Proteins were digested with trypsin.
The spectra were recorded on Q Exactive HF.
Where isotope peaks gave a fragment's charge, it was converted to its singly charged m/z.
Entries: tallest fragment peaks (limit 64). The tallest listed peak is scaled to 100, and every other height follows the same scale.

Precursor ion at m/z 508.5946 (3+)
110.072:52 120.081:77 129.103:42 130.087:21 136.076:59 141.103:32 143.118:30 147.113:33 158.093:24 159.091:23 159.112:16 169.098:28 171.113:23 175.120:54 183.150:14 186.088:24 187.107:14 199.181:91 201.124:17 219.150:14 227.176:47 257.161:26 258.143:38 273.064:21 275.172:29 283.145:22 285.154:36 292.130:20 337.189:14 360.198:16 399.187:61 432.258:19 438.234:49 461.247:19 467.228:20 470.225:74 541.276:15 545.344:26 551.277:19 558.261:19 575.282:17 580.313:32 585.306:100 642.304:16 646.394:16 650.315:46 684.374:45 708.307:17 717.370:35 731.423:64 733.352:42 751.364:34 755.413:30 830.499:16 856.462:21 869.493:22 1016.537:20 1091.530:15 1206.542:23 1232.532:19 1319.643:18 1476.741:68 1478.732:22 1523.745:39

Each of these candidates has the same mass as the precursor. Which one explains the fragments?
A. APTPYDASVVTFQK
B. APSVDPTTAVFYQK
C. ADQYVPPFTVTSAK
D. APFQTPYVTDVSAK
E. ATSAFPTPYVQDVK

Chosen: B (APSVDPTTAVFYQK).

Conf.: high
Peak labels: 120.081 [imm(F)] | 129.103 [y(1)-H2O] | 130.087 [y(1)-NH3] | 136.076 [imm(Y)] | 141.103 [a(2)] | 147.113 [y(1)] | 169.098 [b(2)] | 257.161 [y(2)-H2O] | 258.143 [y(2)-NH3] | 275.172 [y(2)] | 337.189 [b(4)-H2O] | 399.187 [internal PSVD] | 438.234 [y(3)] | 470.225 [b(5)] | 585.306 [y(4)] | 650.315 [b(7)-H2O] | 684.374 [y(5)] | 751.364 [b(8)-H2O] | 755.413 [y(6)] | 856.462 [y(7)]